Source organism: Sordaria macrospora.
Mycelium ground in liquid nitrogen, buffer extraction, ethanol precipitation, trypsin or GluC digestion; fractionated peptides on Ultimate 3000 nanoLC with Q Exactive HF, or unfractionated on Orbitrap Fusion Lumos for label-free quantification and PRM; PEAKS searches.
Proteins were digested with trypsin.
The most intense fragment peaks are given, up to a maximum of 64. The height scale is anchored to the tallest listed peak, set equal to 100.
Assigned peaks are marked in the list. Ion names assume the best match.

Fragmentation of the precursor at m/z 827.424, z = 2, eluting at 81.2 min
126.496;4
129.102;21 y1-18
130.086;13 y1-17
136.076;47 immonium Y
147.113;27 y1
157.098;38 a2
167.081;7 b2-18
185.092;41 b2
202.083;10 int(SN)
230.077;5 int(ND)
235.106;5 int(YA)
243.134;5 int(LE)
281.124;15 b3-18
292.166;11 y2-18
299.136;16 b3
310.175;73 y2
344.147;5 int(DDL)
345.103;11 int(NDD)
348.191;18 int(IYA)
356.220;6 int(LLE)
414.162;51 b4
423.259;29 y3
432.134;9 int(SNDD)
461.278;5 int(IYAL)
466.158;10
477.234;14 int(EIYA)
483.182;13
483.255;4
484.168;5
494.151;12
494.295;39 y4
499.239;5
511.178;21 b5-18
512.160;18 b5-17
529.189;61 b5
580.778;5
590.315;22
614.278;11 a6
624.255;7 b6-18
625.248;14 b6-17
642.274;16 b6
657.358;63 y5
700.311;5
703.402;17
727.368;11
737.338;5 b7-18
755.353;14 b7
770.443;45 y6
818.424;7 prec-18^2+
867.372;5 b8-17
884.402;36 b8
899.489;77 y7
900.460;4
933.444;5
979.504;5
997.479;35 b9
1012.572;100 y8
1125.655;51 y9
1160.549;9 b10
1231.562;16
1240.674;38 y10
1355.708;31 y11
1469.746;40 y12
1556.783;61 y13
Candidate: PSNDDLLEIYALYK
Certainty: near certain, 99%
Next best: none in contention
PTMs: none; Elemental formula: C76H116N16O25; Monoisotopic mass: 1652.8298 Da; Explained intensity: 90%; Bonds covered: 13 of 13; Organism: Sordaria macrospora; Residues the ladder does not order: none